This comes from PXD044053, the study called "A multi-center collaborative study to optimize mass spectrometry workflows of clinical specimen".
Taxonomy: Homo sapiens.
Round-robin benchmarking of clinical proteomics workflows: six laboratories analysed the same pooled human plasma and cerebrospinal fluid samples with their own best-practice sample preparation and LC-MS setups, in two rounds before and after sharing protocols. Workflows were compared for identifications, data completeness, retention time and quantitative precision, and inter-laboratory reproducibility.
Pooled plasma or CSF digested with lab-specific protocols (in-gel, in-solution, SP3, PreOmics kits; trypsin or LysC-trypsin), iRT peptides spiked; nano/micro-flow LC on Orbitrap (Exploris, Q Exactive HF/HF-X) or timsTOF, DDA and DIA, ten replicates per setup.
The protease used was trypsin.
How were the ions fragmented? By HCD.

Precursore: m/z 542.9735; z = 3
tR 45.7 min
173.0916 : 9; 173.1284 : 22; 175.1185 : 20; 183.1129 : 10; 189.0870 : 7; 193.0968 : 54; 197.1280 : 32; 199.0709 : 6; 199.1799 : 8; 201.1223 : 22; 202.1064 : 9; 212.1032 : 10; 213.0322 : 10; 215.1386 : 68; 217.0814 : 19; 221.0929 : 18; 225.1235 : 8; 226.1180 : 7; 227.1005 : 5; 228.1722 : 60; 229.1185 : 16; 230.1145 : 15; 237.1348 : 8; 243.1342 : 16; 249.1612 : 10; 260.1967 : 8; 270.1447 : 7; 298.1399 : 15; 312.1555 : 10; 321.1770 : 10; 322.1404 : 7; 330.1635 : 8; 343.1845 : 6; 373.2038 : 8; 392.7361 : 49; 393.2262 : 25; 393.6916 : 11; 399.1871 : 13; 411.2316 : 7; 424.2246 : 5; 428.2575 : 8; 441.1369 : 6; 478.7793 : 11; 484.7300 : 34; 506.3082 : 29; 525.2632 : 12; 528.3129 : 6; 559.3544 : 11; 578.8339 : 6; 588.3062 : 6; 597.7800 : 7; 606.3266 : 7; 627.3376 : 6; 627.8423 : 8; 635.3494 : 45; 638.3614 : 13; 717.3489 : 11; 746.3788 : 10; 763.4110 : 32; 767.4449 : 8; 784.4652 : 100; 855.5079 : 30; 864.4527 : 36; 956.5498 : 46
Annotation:
* 260.20 = y2 +LK
* 559.35 = y4 +K(cam)N
* 784.47 = y6 +PQ
* 392.74 = y6++
* 855.51 = y7 +A
* 428.26 = y7++
* 956.55 = y8 +T
* 478.78 = y8++
* 528.31 = y9++ +V
* 578.83 = y10++ +T
* 243.13 = b2 +EL
* 627.34 = b11++
* 767.44 = y6-NH3
* 627.84 = y11-NH3++
* 225.12 = b2-H2O
* 215.14 = a2
* 270.14 = int TAP
* 312.16 = int LDT-H2O
* 330.16 = int LDT
* 411.23 = int PQK(cam)
* 638.36 = int PQK(cam)NL
Proposed peptide: ELLDTVTAPQK(cam)NLK
Match probability: 70%
Measured neutral mass: 1625.899 Da